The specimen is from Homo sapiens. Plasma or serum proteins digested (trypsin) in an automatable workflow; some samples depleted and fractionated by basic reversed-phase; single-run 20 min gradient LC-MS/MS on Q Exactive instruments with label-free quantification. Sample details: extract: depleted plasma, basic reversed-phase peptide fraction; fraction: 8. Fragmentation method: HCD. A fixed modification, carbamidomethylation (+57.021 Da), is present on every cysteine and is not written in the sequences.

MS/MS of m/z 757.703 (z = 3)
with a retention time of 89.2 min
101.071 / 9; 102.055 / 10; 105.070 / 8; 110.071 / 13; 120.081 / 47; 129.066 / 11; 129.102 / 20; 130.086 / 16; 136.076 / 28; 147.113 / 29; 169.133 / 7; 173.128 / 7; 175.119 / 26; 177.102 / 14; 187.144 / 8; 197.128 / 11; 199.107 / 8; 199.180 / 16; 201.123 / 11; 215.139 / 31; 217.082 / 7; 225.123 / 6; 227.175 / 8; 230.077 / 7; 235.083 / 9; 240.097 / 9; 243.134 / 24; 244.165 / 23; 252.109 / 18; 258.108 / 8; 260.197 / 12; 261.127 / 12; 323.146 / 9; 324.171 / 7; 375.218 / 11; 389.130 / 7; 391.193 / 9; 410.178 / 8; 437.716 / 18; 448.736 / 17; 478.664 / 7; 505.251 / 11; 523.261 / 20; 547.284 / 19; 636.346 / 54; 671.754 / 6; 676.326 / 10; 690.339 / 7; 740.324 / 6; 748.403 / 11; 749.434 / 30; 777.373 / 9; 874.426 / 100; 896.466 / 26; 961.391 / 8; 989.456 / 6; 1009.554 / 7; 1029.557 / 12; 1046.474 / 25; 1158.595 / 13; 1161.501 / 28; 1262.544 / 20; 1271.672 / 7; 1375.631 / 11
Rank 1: NHASILIM[+15.9949]LTDGDPTEGVTDR (confidence 99%)
Mods: oxidation on M8
Molecular formula: C94H155N27O36S
Calculated monoisotopic mass: 2270.0849 Da
Share of listed intensity explained: 65%
Protein: Inter-alpha-trypsin inhibitor heavy chain H1 (ITIH1, P19827)
Location: 393-413
Organism: Homo sapiens
Observed mass: 2270.087 Da
Residues the ladder does not order: N1-H2, G17-V18, T19-D20
Peaks accounted for: [(102.055, "imm. E"), (110.071, "imm. H"), (173.128, "internal SI-CO"), (175.119, "y1+"), (187.144, "internal LT-CO"), (197.128, "internal LT-H2O"), (199.107, "internal PT"), (199.180, "internal IL-CO"), (201.123, "internal SI"), (215.139, "internal LT"), (217.082, "internal TD"), (227.175, "internal IL"), (235.083, "b2-NH3+"), (252.109, "b2+"), (261.127, "internal IM[+15.9949]"), (323.146, "b3+"), (375.218, "b7++"), (389.130, "internal TDGD"), (391.193, "y3+"), (410.178, "b4+"), (437.716, "y8++"), (448.736, "b8++"), (505.251, "b5-H2O+"), (523.261, "b5+"), (547.284, "y5+"), (636.346, "b6+"), (676.326, "y6+"), (690.339, "b13-H2O++"), (749.434, "b7+"), (777.373, "y7+"), (874.426, "y8+"), (896.466, "b8+"), (989.456, "y9+"), (1009.554, "b9+"), (1046.474, "y10+"), (1161.501, "y11+"), (1262.544, "y12+"), (1375.631, "y13+")]